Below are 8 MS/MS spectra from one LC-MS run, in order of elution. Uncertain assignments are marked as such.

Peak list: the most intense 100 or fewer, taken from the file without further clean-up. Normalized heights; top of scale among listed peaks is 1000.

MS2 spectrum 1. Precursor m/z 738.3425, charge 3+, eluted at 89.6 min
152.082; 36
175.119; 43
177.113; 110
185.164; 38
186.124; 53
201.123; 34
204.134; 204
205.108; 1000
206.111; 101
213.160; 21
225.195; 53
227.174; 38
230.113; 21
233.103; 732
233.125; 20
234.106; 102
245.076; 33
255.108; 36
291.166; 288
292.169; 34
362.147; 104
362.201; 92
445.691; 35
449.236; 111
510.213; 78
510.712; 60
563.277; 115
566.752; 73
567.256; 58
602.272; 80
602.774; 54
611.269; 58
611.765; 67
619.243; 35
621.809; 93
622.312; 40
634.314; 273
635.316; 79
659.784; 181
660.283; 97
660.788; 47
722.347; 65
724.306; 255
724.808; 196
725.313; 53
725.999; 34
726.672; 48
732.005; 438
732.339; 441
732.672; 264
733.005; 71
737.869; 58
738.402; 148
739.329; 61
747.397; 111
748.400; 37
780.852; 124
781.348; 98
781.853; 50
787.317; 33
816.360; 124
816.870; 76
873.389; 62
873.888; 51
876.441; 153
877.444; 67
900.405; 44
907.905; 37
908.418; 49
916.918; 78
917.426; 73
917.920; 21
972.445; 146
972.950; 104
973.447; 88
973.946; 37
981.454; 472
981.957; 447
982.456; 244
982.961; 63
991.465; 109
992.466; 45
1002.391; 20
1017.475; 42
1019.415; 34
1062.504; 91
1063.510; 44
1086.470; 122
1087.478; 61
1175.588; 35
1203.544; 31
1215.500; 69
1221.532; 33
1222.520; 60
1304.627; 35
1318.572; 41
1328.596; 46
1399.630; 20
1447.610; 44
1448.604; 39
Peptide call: [Carbamyl]-HAEQERDELADEIANSASGK [85%]
Formula: C88H141N29O38 | Cleavages seen: 14 of 19 | Protein match: Myosin-10 (Myh10, Q61879) | Order not fixed by the main ion series: H1-A2, E3-Q4, E5-D7, G19-K20
Assigned peaks:
186.12 → y2-18
204.13 → y2
255.11 → b4^2+
291.17 → y3
292.17 → y3 isotope
362.20 → y4
449.24 → y5
563.28 → y6
634.31 → y7
635.32 → y7 isotope
747.40 → y8
748.40 → y8 isotope
876.44 → y9
877.44 → y9 isotope
908.42 → y17-17^2+
972.45 → y18-18^2+
972.95 → y18-18^2+ isotope
973.45 → y18-18^2+ 2nd isotope
973.95 → y18-18^2+ 3rd isotope
981.45 → y18^2+
981.96 → y18^2+ isotope
982.46 → y18^2+ 2nd isotope
982.96 → y18^2+ 3rd isotope
991.47 → y10
992.47 → y10 isotope
1062.50 → y11
1063.51 → y11 isotope
1175.59 → y12
1304.63 → y13

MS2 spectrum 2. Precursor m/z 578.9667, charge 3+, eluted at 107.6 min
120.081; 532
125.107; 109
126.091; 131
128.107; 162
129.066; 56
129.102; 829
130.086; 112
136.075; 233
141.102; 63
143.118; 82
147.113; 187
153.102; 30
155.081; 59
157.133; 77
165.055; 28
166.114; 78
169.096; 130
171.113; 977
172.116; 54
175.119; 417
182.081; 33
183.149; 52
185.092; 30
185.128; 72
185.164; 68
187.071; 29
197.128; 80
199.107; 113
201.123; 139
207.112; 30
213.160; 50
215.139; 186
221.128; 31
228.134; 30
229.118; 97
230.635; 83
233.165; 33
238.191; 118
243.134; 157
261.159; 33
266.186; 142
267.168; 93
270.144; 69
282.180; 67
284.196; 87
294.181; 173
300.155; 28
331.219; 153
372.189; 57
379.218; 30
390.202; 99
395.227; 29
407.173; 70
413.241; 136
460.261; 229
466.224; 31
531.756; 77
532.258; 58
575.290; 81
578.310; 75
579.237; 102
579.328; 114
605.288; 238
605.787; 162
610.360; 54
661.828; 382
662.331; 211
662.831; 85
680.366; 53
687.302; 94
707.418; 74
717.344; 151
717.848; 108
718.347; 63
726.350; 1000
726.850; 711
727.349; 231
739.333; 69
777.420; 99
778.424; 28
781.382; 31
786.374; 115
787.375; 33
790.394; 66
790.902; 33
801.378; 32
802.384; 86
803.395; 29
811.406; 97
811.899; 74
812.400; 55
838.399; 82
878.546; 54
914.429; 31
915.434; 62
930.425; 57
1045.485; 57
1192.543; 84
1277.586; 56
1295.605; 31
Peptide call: [Acetyl]-LKEIFMQVEDERR [85%]
Formula: C75H123N21O24S | Cleavages seen: 9 of 12 | Protein match: Myosin-10 (Myh10, Q61879) | Order not fixed by the main ion series: M6-E9
Assigned peaks:
120.08 → imm. F
128.11 → a1
166.11 → y2^2+
175.12 → y1
201.12 → internal VE-28
215.14 → internal EI-28
228.13 → internal QV
229.12 → internal VE
230.64 → y3^2+
233.17 → internal IF-28
243.13 → internal EI
261.16 → internal IF
266.19 → b2-18
267.17 → b2-17
284.20 → b2
331.22 → y2
372.19 → internal EIF-18
390.20 → internal EIF
395.23 → b3-18
407.17 → internal FMQ
413.24 → b3
460.26 → y3
531.76 → y8^2+
532.26 → y8^2+ isotope
575.29 → y4
605.29 → y9^2+
605.79 → y9^2+ isotope
661.83 → y10^2+
662.33 → y10^2+ isotope
662.83 → y10^2+ 2nd isotope
687.30 → y5-17
717.34 → y11-18^2+
717.85 → y11-18^2+ isotope
718.35 → y11-18^2+ 2nd isotope
726.35 → y11^2+
726.85 → y11^2+ isotope
727.35 → y11^2+ 2nd isotope
781.38 → y12-18^2+
786.37 → y6-17
787.38 → y6-17 isotope
790.39 → y12^2+
790.90 → y12^2+ isotope
914.43 → y7-17
1045.49 → y8-17
1192.54 → y9-17

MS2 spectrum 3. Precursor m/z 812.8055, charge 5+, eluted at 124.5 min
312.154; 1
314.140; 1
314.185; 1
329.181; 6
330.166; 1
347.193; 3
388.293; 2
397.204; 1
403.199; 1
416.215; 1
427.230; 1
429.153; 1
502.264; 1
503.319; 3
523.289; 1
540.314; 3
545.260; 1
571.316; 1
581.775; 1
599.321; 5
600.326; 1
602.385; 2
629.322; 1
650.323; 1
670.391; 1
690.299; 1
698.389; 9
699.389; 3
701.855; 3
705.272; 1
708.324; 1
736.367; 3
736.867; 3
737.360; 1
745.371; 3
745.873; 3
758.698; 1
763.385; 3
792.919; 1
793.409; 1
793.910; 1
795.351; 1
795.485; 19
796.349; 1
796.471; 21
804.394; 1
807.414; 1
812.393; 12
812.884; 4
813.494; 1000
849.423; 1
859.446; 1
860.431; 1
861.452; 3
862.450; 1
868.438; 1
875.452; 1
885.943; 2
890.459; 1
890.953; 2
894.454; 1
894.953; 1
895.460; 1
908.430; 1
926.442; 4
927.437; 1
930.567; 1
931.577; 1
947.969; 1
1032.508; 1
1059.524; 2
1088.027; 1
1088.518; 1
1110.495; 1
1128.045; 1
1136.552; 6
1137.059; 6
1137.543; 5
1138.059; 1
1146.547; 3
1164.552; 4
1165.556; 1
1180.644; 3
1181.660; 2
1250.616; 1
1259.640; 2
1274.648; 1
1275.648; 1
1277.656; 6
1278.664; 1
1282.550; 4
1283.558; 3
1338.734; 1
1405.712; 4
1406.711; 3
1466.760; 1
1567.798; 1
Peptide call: SSPHQLSLHSSLQSLNAPGC[Carbamidomethyl]NFETQSASYSQLVDIKK as its M+1 isotope [90%]
Formula: C174H276N50O60S | Cleavages seen: 15 of 36 | Protein match: E3 ubiquitin-protein ligase TRIM9 (Trim9, Q8C7M3) | Order not fixed by the main ion series: S1-L6, S7-L12, L15-A17, C20-E23, S26-A27, S28-Y29, S30-L32, I35-K37
Assigned peaks:
329.18 → internal QLS
388.29 → y3
416.22 → internal SSLQ
429.15 → internal PGC[Carbamidomethyl]N
503.32 → y4
523.29 → y14^3+
602.39 → y5
629.32 → b12-17^2+
650.32 → b6
701.86 → b13^2+
736.37 → b14-18^2+
736.87 → b14-18^2+ isotope
745.37 → b14^2+
745.87 → b14^2+ isotope
792.92 → b15-18^2+
793.41 → b15-17^2+
793.91 → b15-17^2+ isotope
885.94 → b17-17^2+
894.45 → b17^2+
894.95 → b17^2+ isotope
895.46 → b17^2+ 2nd isotope
930.57 → y8
931.58 → y8 isotope
1059.52 → y18^2+
1088.03 → y19^2+
1128.05 → y20-17^2+
1136.55 → y20^2+
1137.06 → y20^2+ isotope
1180.64 → y10
1274.65 → b12
1275.65 → b12 isotope
1338.73 → y12
1466.76 → y13

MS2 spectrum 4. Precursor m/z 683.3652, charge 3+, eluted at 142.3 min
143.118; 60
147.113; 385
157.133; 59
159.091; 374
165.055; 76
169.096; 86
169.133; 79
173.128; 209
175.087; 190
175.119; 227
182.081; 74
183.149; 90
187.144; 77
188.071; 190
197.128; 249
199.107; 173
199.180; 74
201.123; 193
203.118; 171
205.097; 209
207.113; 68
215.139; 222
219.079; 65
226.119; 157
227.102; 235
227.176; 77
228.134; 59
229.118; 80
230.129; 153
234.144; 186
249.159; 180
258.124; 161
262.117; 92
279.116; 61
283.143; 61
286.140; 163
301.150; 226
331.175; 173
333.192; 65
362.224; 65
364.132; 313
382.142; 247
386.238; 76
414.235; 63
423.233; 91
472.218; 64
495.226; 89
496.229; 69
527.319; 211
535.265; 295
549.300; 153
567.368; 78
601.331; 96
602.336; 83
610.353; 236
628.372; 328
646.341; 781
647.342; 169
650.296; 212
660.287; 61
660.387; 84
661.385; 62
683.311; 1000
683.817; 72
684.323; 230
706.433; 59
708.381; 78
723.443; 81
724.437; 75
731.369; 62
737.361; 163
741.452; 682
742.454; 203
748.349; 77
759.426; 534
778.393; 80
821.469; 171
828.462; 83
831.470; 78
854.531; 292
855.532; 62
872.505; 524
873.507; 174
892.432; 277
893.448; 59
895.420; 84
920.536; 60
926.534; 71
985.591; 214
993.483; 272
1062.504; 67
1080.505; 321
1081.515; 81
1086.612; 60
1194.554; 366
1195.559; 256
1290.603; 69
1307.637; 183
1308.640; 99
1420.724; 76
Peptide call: KGDILTLLNSTNKDW[Oxidation]WK [55%] or KGDILTLLNSTNKDWW[Oxidation]K [20%]
The peaks do not settle the modification site.
Assigned peaks for the leading candidate:
147.11 → y1
159.09 → imm. W
169.10 → b2-17
199.11 → b4-17^2+
283.14 → b3-18
286.14 → internal GDI
301.15 → b3
333.19 → y2
362.22 → b7-18^2+
386.24 → a4
414.24 → b4
527.32 → b5
535.27 → y3
610.35 → b6-18
628.37 → b6
650.30 → y4
723.44 → b7-18
741.45 → b7
742.45 → b7 isotope
778.39 → y5
854.53 → b8
855.53 → b8 isotope
892.43 → y6
993.48 → y7
1062.50 → y8-18
1080.51 → y8
1081.52 → y8 isotope
1194.55 → y9
1195.56 → y9 isotope
1290.60 → y10-17
1307.64 → y10
1308.64 → y10 isotope
1420.72 → y11

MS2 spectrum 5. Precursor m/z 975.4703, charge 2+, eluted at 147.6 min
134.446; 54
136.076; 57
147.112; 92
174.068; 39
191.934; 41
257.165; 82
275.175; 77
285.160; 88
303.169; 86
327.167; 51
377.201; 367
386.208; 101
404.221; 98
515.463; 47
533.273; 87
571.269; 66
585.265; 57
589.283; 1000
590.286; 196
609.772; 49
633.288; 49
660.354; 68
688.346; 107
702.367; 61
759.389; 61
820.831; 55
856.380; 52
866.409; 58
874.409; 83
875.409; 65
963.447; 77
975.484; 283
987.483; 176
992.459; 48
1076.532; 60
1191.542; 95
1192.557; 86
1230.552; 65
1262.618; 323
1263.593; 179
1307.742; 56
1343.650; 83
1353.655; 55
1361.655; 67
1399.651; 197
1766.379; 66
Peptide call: [Acetyl]-LFTFHADIC[Carbamidomethyl]TLPDTEK [80%]
Assigned peaks:
147.11 → y1
275.18 → a2
285.16 → b2-18
303.17 → b2
377.20 → y3
386.21 → b3-18
404.22 → b3
533.27 → b4-18
571.27 → y5-18
589.28 → y5
590.29 → y5 isotope
660.35 → a5
688.35 → b5
702.37 → y6
759.39 → b6
874.41 → b7
875.41 → b7 isotope
963.45 → y8
987.48 → b8
1076.53 → y9
1191.54 → y10
1230.55 → b10-18
1262.62 → y11
1343.65 → b11-18
1361.66 → b11
1399.65 → y12

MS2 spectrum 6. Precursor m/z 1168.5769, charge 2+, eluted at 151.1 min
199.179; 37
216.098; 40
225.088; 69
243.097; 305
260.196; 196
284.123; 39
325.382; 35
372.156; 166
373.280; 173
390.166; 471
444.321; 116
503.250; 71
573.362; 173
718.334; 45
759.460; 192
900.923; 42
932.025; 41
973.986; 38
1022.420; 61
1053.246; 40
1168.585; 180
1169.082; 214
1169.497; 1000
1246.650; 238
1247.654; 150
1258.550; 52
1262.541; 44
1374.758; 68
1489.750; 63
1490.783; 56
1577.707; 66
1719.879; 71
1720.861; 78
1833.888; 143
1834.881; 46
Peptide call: [Acetyl]-EAFLNTEDKGDSLDSVEALIK [80%]
Assigned peaks:
216.10 → internal NT
225.09 → b2-18
243.10 → b2
260.20 → y2
372.16 → b3-18
373.28 → y3
390.17 → b3
444.32 → y4
503.25 → b4
573.36 → y5
718.33 → b6
759.46 → y7
973.99 → y18^2+
1246.65 → y12
1247.65 → y12 isotope
1262.54 → b11
1374.76 → y13
1489.75 → y14
1577.71 → b14
1719.88 → y16
1833.89 → y17
1834.88 → y17 isotope

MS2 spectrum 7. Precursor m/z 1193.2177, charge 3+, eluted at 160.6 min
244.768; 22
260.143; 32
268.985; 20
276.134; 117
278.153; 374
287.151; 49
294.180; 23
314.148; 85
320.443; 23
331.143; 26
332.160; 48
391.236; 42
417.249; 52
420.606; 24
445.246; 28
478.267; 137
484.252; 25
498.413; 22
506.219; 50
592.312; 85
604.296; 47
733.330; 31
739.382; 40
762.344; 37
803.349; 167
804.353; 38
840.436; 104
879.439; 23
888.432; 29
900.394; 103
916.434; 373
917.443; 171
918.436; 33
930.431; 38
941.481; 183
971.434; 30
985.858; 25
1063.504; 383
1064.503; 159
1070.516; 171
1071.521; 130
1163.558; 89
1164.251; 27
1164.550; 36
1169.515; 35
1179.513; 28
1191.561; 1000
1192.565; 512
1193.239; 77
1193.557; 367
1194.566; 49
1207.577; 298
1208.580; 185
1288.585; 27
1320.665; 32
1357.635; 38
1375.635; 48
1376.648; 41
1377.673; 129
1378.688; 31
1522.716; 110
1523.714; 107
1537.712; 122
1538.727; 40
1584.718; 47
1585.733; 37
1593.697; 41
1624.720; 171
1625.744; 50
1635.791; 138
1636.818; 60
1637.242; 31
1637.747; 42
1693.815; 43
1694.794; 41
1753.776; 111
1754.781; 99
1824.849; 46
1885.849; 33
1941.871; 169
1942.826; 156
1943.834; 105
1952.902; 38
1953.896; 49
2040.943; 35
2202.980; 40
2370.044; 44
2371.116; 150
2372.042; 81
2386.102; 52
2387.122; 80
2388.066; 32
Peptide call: [Carbamyl]-FRC[Carbamidomethyl]PEALFQPSFLGMESC[Carbamidomethyl]GIHETTFNSIMK [50%]
Assigned peaks:
260.14 → y2-18
278.15 → y2
314.15 → internal PSF-18
331.14 → internal C[Carbamidomethyl]GI
332.16 → internal PSF
391.24 → y3
445.25 → internal PSFL
478.27 → y4
592.31 → y5
604.30 → y10^2+
739.38 → y6
762.34 → b12^2+
840.44 → y7
900.39 → b7-17
941.48 → y8
971.43 → y17^2+
1070.52 → y9
1071.52 → y9 isotope
1207.58 → y10
1208.58 → y10 isotope
1320.67 → y11
1377.67 → y12
1537.71 → y13
1538.73 → y13 isotope
1624.72 → y14
1636.82 → b13
1693.82 → b14
1753.78 → y15
1754.78 → y15 isotope
1824.85 → b15
1941.87 → y17
2040.94 → b17
2386.10 → y21
2387.12 → y21 isotope

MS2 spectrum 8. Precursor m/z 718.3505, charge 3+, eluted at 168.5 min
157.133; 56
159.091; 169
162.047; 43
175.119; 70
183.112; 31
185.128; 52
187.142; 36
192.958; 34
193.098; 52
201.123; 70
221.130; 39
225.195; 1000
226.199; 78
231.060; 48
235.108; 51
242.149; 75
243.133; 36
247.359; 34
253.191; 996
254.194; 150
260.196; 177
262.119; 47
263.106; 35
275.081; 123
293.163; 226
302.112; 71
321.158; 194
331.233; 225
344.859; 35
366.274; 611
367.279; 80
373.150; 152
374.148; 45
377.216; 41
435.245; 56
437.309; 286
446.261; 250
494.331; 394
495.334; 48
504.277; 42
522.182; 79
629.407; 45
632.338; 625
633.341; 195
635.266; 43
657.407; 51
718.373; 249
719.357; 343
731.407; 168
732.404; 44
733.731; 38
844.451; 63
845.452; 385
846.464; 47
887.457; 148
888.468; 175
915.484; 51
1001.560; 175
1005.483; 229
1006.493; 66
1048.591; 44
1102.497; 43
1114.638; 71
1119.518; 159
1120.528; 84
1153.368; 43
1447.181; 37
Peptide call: [Delta:H(2)C(2)]-LLLAGYDDFNC[Carbamidomethyl]NVWDALK [90%]
Cleavages seen: 13 of 17 | Protein match: Guanine nucleotide-binding protein G(I)/G(S)/G(T) subunit beta-1 (Gnb1, P62874) | Order not fixed by the main ion series: L1-L2, Y6-D8, L17-K18
Assigned peaks:
157.13 → internal LA-28
159.09 → imm. W
185.13 → internal LA
225.20 → a2
226.20 → a2 isotope
231.06 → internal DD
242.15 → internal LAG
253.19 → b2
254.19 → b2 isotope
260.20 → y2
262.12 → internal FN
275.08 → internal NC[Carbamidomethyl]
302.11 → internal WD
331.23 → y3
366.27 → b3
367.28 → b3 isotope
373.15 → internal WDA
374.15 → internal C[Carbamidomethyl]NV
437.31 → b4
446.26 → y4
494.33 → b5
495.33 → b5 isotope
632.34 → y5
633.34 → y5 isotope
731.41 → y6
732.40 → y6 isotope
845.45 → y7
887.46 → b8
1005.48 → y8
1006.49 → y8 isotope
1102.50 → y9-17
1119.52 → y9
1120.53 → y9 isotope

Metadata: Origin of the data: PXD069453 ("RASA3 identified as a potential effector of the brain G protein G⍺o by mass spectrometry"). The sample derives from Mus musculus. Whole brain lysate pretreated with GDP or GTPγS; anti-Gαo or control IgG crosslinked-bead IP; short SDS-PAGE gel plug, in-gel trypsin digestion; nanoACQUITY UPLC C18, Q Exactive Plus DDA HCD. The sample: material: whole brain lysate immunoprecipitate; treatment: anti-Gαo IP, GTPγS; dose: 100 µM nucleotide; extract: gel plug in-gel tryptic digest. Peptides were produced with trypsin as the protease. Measured on Q Exactive Plus (HCD).